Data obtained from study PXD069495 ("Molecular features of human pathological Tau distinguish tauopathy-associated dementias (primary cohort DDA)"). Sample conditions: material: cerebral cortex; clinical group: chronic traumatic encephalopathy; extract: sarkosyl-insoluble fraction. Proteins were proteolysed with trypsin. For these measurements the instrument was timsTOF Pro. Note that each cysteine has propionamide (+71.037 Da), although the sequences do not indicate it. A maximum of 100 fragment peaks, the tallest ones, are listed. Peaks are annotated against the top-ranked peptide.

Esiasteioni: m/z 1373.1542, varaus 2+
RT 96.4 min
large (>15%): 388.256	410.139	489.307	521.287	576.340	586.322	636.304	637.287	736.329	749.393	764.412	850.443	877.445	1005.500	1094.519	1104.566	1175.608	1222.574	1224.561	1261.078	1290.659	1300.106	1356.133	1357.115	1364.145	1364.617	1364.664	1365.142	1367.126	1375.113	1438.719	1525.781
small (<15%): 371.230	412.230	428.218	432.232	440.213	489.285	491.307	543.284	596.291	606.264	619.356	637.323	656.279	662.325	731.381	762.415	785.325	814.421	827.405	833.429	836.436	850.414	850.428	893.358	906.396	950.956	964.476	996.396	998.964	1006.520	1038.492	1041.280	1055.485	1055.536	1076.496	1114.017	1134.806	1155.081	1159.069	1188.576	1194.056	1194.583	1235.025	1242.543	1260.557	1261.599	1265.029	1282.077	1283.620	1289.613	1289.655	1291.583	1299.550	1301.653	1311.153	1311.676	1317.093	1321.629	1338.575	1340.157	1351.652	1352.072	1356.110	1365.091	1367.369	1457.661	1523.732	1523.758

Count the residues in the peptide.
The peptide is 23 residues long.

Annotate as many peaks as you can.
388.256: y3 +QIK; 489.307: y4 +T; 576.340: y5 +S; 762.415: y6 +W; 877.445: y7 +D; 1005.500: y8 +Q; 1104.566: y9 +V; 1175.608: y10 +A; 1289.655: y11 +N; 1523.758: y13 +SF; 998.964: y17 2+; 521.287: b4; 636.304: b5 +D; 749.393: b6 +I; 850.443: b7 +T; 964.476: b8 +N; 1222.574: b10 +EE; 371.230: y3-NH3; 731.381: b6-H2O; 1076.496: b9-NH3; 1291.583: b11-H2O; 1194.583: a10; 1364.145: prec-H2O 2+; 1364.664: prec-NH3 2+; 410.139: int. MYD; 1290.659: y11 isotope

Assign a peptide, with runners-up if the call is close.
ILMYDITNEESFNAVQDWSTQIK (99%)

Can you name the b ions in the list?
b4, b5, b6, b7, b8 and b10.

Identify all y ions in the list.
y3, y4, y5, y6, y7, y8, y9, y10, y11, y13 and y17.

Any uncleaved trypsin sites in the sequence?
Zero missed sites.